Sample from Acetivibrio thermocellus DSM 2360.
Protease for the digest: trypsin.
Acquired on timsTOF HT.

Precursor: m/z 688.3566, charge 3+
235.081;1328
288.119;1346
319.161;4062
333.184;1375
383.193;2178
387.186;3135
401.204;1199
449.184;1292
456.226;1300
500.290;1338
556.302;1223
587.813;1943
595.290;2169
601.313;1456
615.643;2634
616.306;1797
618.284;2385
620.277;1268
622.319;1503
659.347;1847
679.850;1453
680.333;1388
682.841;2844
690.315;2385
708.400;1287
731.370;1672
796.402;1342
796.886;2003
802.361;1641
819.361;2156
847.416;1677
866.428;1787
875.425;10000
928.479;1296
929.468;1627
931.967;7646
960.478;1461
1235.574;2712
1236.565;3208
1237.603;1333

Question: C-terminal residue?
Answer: It is lysine (K).

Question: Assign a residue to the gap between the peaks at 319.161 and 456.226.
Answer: The peaks are 137.065 apart, matching histidine (H) with residue mass 137.059.

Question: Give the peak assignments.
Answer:
  319.16 y3
  456.23 y4
  690.32 y6
  819.36 y7
  1235.57 y11
  618.28 y11^2
  796.40 y14^2
  875.43 y16^2
  931.97 y17^2
  601.31 b6
  866.43 y16-H2O^2
  288.12 GTE internal
  387.19 GTEV internal
  401.20 IGTE internal

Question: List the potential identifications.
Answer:
1. SLIGTEVKPFTAEAYHN(deam)GK (prob. 90%)